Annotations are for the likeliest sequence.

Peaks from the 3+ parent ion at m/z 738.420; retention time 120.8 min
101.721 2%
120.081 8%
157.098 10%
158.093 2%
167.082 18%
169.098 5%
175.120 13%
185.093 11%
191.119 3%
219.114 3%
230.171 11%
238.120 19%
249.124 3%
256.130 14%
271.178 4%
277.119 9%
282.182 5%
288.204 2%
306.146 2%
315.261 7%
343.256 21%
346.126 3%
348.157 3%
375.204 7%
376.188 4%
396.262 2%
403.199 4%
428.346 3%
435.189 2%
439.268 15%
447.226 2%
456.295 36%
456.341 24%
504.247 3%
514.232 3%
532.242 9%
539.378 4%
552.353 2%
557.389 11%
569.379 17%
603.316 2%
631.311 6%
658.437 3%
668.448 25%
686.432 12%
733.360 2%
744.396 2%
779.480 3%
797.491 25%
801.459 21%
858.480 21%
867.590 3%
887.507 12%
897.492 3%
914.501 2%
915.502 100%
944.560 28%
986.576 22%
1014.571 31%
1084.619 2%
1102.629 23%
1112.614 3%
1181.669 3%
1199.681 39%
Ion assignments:
y1 +R: 175.120
y2 +L: 288.204
y4 +PA: 456.295
y5 +I: 569.379
y6 +V: 668.448
y7 +E: 797.491
y8 +F: 944.560
y10 +SA: 1102.629
y11 +P: 1199.681
b1 +[TMT6plex]-L: 343.256
b2 +I: 456.341
b3 +T: 557.389
b4 +E: 686.432
b5 +D: 801.459
b6 +G: 858.480
b7 +G: 915.502
b8 +V: 1014.571
y1-NH3: 158.093
y2-NH3: 271.178
y4-NH3: 439.268
y5-NH3: 552.353
y7-H2O: 779.480
y10-H2O: 1084.619
y11-H2O: 1181.669
b3-H2O: 539.378
b7-H2O: 897.492
a1: 315.261
a2: 428.346
a4: 658.437
a7: 887.507
a8: 986.576
internal-GV: 157.098
internal-PS-H2O: 167.082
internal-PA: 169.098
internal-PS: 185.093
internal-AF-CO: 191.119
internal-AF: 219.114
internal-PSA-H2O: 238.120
internal-FE-CO: 249.124
internal-PSA: 256.130
internal-FE: 277.119
internal-IPA: 282.182
internal-SAF: 306.146
internal-TED: 346.126
internal-AFE: 348.157
internal-FEV: 376.188
internal-PSAF: 403.199
internal-SAFE: 435.189
internal-AFEV: 447.226
internal-PSAFE: 532.242
internal-PSAFEV: 631.311
Imm-F: 120.081
whole tag: 230.171
Proposed peptides:
1. [TMT6plex]-LITEDGGVPSAFEVIPALR	0.99
Modifications: a TMT 6/10/11-plex tag on the N-terminus; Molecular formula: C98[13C]4H166N23[15N]O30; Monoisotopic mass: 2212.2306 Da; Explained intensity: 96%; Cleavages seen: 16 of 18; From protein: DEAD/DEAH box helicase domain protein (Dhaf_0631, B8FV51); Location: 1687-1705; Order not fixed by the main ion series: S10-A11, P16-A17

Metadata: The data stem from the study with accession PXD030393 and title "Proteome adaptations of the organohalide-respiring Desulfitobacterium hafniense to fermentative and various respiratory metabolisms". The sample is from Desulfitobacterium hafniense DCB-2. Recorded for this sample: strain: DCB-2; material: cells; extract: OFF-Gel peptide fraction; fraction: 01. Cleaved with trypsin. For these measurements the instrument was Orbitrap Fusion Lumos and fragmentation was done by HCD.